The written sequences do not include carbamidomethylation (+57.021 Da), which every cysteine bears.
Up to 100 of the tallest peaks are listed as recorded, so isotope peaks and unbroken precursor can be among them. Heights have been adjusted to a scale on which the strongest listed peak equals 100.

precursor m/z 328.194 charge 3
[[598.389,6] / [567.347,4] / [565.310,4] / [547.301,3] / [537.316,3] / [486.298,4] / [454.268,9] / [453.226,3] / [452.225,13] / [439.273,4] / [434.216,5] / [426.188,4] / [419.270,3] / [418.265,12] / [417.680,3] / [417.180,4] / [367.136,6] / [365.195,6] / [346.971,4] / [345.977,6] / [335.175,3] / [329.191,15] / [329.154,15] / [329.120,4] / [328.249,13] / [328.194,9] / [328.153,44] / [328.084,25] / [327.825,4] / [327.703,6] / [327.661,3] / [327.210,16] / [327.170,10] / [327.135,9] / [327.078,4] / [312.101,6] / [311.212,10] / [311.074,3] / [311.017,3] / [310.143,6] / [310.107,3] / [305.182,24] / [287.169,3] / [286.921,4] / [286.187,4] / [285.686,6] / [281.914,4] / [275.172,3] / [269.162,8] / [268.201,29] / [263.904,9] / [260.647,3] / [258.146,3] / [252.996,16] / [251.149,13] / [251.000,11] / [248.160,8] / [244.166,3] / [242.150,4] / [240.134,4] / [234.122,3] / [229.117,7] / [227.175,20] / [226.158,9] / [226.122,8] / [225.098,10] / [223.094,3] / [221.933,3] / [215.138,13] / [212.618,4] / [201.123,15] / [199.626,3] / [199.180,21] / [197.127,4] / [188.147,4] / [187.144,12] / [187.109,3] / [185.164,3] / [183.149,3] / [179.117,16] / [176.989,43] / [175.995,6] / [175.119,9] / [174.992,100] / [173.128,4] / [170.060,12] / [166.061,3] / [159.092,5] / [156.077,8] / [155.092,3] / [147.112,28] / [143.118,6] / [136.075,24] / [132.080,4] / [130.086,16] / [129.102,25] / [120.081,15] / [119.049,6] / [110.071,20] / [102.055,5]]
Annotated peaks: 147.11 (y1 +K) | 248.16 (y2 +T) | 305.18 (y3 +G) | 418.27 (y4 +I) | 251.15 (b2 +LH) | 365.20 (b3 +N) | 452.23 (b4 +S) | 565.31 (b5 +L) | 129.10 (y1-H2O) | 130.09 (y1-NH3) | 287.17 (y3-H2O) | 201.12 (y4-NH3^2) | 434.22 (b4-H2O) | 547.30 (b5-H2O) | 537.32 (a5) | 328.19 (precursor^3) | 110.07 (Imm-H) | 419.27 (y4 iso1) | 453.23 (b4 iso1)
Possible sequences:
* LHNSLIGTK: 99%
Formula: C43H75N13O13 | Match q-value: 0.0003 | From protein: Vigilin (HDLBP, Q00341) | Organism: Homo sapiens | Neutral mass: 981.560 Da | Residues whose order the peaks leave open: L1-H2

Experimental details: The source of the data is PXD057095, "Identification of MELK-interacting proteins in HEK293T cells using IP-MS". In terms of species, the sample is from Homo sapiens. Conditions of this sample: strain: HEK293T; material: cell lysate; extract: anti-FLAG immunoprecipitate, 3×FLAG peptide eluate; time: 48 h after transfection. Enzyme: trypsin. For these measurements the instrument was Q Exactive HF and fragmentation was done by HCD.